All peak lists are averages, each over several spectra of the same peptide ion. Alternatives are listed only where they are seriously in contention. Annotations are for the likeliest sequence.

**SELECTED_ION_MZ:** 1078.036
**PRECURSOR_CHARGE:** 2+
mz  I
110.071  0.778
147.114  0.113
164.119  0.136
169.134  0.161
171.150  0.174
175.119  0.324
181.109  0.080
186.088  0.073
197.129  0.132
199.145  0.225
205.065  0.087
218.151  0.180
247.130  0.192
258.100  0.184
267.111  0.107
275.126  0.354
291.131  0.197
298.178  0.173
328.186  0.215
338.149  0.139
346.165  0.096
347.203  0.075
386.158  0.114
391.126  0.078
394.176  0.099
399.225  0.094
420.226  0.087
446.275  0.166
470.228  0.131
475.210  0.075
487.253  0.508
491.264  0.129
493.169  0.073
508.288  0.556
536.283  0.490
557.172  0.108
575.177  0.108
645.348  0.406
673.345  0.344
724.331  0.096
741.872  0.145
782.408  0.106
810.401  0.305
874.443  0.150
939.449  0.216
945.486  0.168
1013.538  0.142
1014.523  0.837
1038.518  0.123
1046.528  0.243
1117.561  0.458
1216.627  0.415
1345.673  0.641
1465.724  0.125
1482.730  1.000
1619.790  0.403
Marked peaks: 110.071 is Imm-H; 171.150 is a2; 175.119 is y1; 186.088 is int GQ; 199.145 is b2; 247.130 is int HH-28; 267.111 is int HE; 275.126 is int HH; 328.186 is b3; 338.149 is int EAH; 346.165 is int AHH; 347.203 is y3; 399.225 is b4; 446.275 is y4; 475.210 is int EAHH; 508.288 is a5; 536.283 is b5; 645.348 is a6; 673.345 is b6; 741.872 is y14^2+; 782.408 is a7; 810.401 is b7; 874.443 is y8; 939.449 is b8; 945.486 is y9; 1038.518 is b9; 1046.528 is y10; 1117.561 is y11; 1216.627 is y12; 1345.673 is y13; 1465.724 is y14-17; 1482.730 is y14; 1619.790 is y15
Ranking: {"VVEAHHHEVATAGQNEVATR": "99%"}
Mods: none
Chemical formula: C90H143N31O31
Calculated mass: 2154.0566 Da
Share of listed intensity explained: 70%
Bond coverage: 14 of 19
From protein: Glutamine synthetase (glnA, P0A9C5)
Residues: 206-225
Species: Escherichia coli

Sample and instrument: Organism(s): Escherichia coli. Frag. method: HCD.